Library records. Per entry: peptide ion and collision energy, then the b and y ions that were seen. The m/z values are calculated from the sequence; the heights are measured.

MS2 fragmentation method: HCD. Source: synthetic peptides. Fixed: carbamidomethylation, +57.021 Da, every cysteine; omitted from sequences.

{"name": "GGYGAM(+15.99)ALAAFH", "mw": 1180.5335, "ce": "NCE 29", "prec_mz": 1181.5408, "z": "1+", "ms2": [[445.219, 100, "y4"], [374.182, 56, "y3"], [156.077, 51, "y1"], [879.403, 50, "b10"], [558.303, 47, "y5"], [808.366, 43, "b9"], [303.145, 40, "y2"], [629.341, 36, "y6"], [1026.471, 35, "b11"], [624.245, 28, "b7"], [737.329, 28, "b8"], [553.208, 15, "b6"], [776.376, 12, "y7"], [406.172, 11, "b5"], [904.435, 10, "y9"], [847.413, 6, "y8"], [1067.498, 6, "y10"]]}

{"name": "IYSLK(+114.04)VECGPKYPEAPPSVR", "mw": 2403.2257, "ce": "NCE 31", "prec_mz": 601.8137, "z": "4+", "ms2": [[458.272, 100, "y4"], [278.166, 89, "y5++"], [555.325, 73, "y5"], [277.155, 20, "b2"], [843.419, 20, "y15++"], [852.457, 20, "y8"], [626.362, 16, "y6"], [964.488, 12, "y16++"], [793.885, 11, "y14++"], [889.943, 11, "b14++"], [925.461, 11, "b15++"], [729.364, 10, "y13++"], [364.187, 9, "b3"], [776.895, 9, "b12++"], [229.640, 7, "y4++"], [361.219, 7, "y3"], [175.119, 6, "y1"], [719.409, 6, "b5"], [764.388, 6, "y19+++"], [818.477, 6, "b6"], [710.033, 5, "y18+++"], [1015.521, 5, "y9"], [426.732, 4, "y8++"], [643.328, 4, "y16+++"], [755.405, 4, "y7"], [649.349, 3, "y12++"], [313.685, 2, "y6++"]]}

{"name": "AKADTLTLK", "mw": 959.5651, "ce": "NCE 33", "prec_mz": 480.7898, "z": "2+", "ms2": [[761.440, 100, "y7"], [147.113, 33, "y1"], [445.271, 24, "y8++"], [200.139, 22, "b2"], [361.245, 20, "y3"], [690.403, 20, "y6"], [575.376, 19, "y5"], [260.197, 17, "y2"], [474.329, 5, "y4"], [271.176, 4, "b3"], [386.203, 3, "b4"], [487.251, 3, "b5"], [600.335, 3, "b6"], [701.383, 3, "b7"], [889.535, 3, "y8"], [814.467, 1, "b8"]]}

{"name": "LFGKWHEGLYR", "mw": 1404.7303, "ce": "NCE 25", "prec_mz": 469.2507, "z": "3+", "ms2": [[573.296, 100, "y9++"], [646.830, 66, "y10++"], [508.288, 10, "y4"], [637.330, 9, "y5"], [261.160, 8, "b2"], [480.738, 8, "y7++"], [774.389, 6, "y6"], [544.785, 4, "y8++"], [960.469, 4, "y7"], [449.732, 3, "b7++"], [175.119, 2, "y1"], [338.182, 2, "y2"], [385.211, 2, "b6++"], [387.698, 2, "y6++"]]}

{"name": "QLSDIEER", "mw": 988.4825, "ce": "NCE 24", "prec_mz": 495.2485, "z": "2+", "ms2": [[748.347, 100, "y6"], [433.204, 63, "y3"], [546.288, 42, "y4"], [661.315, 26, "y5"], [242.150, 19, "b2"], [304.162, 17, "y2"], [374.677, 13, "y6++"], [175.119, 10, "y1"], [861.431, 8, "y7"], [273.648, 3, "y4++"], [431.219, 3, "y7++"], [329.182, 2, "b3"]]}

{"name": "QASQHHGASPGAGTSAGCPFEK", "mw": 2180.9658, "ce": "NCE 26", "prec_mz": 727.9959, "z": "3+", "ms2": [[639.793, 100, "y13++"], [895.398, 66, "y8"], [737.329, 56, "y6"], [1053.467, 51, "y10"], [808.366, 41, "y7"], [565.260, 34, "b12++"], [991.942, 32, "y20++"], [520.277, 29, "y4"], [996.445, 22, "y9"], [593.771, 20, "b13++"], [683.309, 20, "y14++"], [904.402, 20, "b9"], [1278.578, 20, "y13"], [452.705, 15, "b9++"], [529.742, 15, "b11++"], [644.295, 15, "b14++"], [687.811, 12, "b15++"], [831.856, 12, "b18++"], [1124.504, 12, "y11"], [1181.526, 12, "y12"], [815.868, 10, "y17++"], [817.370, 10, "b8"], [147.113, 7, "y1"], [200.103, 7, "b2"], [276.155, 7, "y2"], [723.329, 7, "b16++"], [751.840, 7, "b17++"], [884.397, 7, "y18++"], [501.231, 5, "b10++"], [680.307, 5, "y5"], [1027.461, 5, "y21++"], [1365.610, 5, "y14"], [689.311, 2, "b6"], [1018.437, 2, "b21++"]]}

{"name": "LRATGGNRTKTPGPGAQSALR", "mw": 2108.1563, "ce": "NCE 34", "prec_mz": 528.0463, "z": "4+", "ms2": [[528.307, 100, "b10++"], [655.868, 60, "b13++"], [446.272, 48, "y4"], [527.786, 45, "y11++"], [702.389, 45, "y7"], [175.119, 38, "y1"], [400.225, 35, "y8++"], [574.331, 32, "y5"], [645.368, 20, "y6"], [512.618, 15, "b16+++"], [799.442, 12, "y8"], [856.464, 12, "y9"], [359.240, 10, "y3"], [437.581, 10, "b13+++"], [464.260, 10, "b9++"], [477.262, 10, "y10++"], [578.831, 10, "b11++"], [768.424, 10, "b16++"], [278.664, 8, "b6++"], [288.203, 8, "y2"], [518.622, 8, "y15+++"], [720.408, 8, "y14++"], [732.905, 8, "b15++"], [953.516, 8, "y10"], [386.223, 5, "b11+++"], [418.574, 5, "b12+++"], [469.932, 5, "b14+++"], [555.304, 5, "b17+++"], [556.320, 5, "b6"], [590.319, 5, "y18+++"], [645.689, 5, "b20+++"], [670.363, 5, "b7"], [270.192, 2, "b2"], [413.736, 2, "b8++"], [428.735, 2, "y9++"], [488.939, 2, "b15+++"]]}

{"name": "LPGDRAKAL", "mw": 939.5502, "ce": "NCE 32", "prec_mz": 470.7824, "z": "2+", "ms2": [[414.240, 100, "y8++"], [827.473, 37, "y8"], [730.421, 30, "y7"], [405.235, 12, "b8++"], [203.139, 7, "y2"], [132.102, 5, "y1"], [738.426, 5, "b7"], [211.144, 3, "b2"], [558.372, 3, "y5"], [809.463, 3, "b8"], [673.399, 2, "y6"], [369.716, 1, "b7++"]]}

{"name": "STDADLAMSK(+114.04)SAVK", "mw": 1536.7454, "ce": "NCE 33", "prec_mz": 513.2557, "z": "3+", "ms2": [[733.420, 100, "y6"], [864.461, 91, "y7"], [935.498, 76, "y8"], [189.087, 36, "b2"], [147.113, 32, "y1"], [404.250, 30, "y4"], [646.388, 25, "y5"], [246.181, 11, "y2"], [490.178, 10, "b5"], [603.262, 10, "b6"], [1048.582, 10, "y9"], [304.114, 9, "b3"], [432.734, 9, "y7++"], [1163.609, 9, "y10"], [317.218, 8, "y3"], [674.299, 6, "b7"], [375.151, 5, "b4"], [367.214, 4, "y6++"], [524.795, 4, "y9++"]]}

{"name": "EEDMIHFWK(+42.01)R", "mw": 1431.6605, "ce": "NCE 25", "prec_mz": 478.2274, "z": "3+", "ms2": [[587.795, 100, "y8++"], [464.761, 62, "y6++"], [408.219, 50, "y5++"], [530.281, 35, "y7++"], [678.372, 23, "y4"], [531.304, 13, "y3"], [652.316, 8, "y9++"], [815.431, 7, "y5"], [345.224, 5, "y2"], [175.119, 2, "y1"], [259.092, 2, "b2"], [339.690, 2, "y4++"]]}

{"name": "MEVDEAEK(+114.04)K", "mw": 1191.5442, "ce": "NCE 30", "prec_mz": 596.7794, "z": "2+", "ms2": [[261.090, 100, "b2"], [932.468, 80, "y7"], [833.400, 69, "y6"], [718.373, 24, "y5"], [589.330, 22, "y4"], [389.251, 21, "y2"], [1061.511, 18, "y8"], [518.293, 10, "y3"], [360.159, 9, "b3"], [466.738, 7, "y7++"], [147.113, 5, "y1"], [475.186, 5, "b4"], [417.204, 2, "y6++"], [531.259, 2, "y8++"], [604.228, 2, "b5"], [1046.446, 1, "b8"]]}

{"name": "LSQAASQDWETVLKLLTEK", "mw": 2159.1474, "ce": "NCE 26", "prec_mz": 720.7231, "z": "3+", "ms2": [[916.494, 100, "y16++"], [880.975, 84, "y15++"], [845.457, 66, "y14++"], [1024.039, 29, "y18++"], [980.523, 22, "y17++"], [201.123, 18, "b2"], [737.911, 18, "y12++"], [400.219, 15, "b4"], [801.940, 14, "y13++"], [329.182, 9, "b3"], [471.256, 7, "b5"], [680.398, 7, "y11++"], [147.113, 5, "y1"], [377.203, 4, "y3"], [844.550, 4, "y7"], [1044.666, 4, "y9"], [603.371, 2, "y5"], [731.466, 2, "y6"], [1359.788, 2, "y11"]]}